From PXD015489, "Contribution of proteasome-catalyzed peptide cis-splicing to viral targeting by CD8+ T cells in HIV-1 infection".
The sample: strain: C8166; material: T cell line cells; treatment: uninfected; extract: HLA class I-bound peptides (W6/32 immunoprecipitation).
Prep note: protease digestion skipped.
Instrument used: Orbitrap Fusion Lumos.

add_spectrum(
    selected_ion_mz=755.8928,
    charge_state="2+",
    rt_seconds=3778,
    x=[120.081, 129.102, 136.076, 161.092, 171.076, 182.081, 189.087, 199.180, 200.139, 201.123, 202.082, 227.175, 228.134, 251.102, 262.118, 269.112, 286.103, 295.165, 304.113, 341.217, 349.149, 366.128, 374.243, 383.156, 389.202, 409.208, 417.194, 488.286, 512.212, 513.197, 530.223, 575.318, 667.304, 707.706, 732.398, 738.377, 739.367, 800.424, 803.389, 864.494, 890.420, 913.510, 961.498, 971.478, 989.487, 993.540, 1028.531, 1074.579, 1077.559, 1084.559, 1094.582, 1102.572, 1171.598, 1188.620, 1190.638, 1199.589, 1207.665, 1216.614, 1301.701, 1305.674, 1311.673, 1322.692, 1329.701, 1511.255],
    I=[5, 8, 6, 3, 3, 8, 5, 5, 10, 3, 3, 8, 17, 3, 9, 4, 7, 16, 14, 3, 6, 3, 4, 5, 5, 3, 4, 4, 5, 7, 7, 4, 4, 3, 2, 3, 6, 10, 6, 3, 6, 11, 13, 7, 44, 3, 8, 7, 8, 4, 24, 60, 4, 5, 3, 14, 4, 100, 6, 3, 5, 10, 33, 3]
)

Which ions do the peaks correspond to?
136.076 Y immonium, 161.092 a2, 171.076 b2-18, 182.081 y1, 189.087 b2, 200.139 internal LN-28, 228.134 internal LN, 286.103 b3-18, 295.165 y2, 304.113 b3, 341.217 internal LNL, 389.202 a4, 409.208 y3, 417.194 b4, 803.389 b7, 864.494 y7, 890.420 b8, 961.498 a9, 971.478 b9-18, 989.487 b9, 993.540 y8, 1074.579 a10, 1077.559 y9-17, 1084.559 b10-18, 1094.582 y9, 1102.572 b10, 1188.620 a11, 1190.638 y10-17, 1199.589 b11-17, 1207.665 y10, 1216.614 b11, 1301.701 a12, 1305.674 y11-17, 1322.692 y11, 1329.701 b12

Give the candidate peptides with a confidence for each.
  STDITERSVLNLY (confidence 99%)

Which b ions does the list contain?
b2, b3, b4, b7, b8, b9, b10, b11 and b12.

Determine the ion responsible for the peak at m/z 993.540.
The ion y8 accounts for m/z 993.540: the last 8 residues (ERSVLNLY), charge 1+.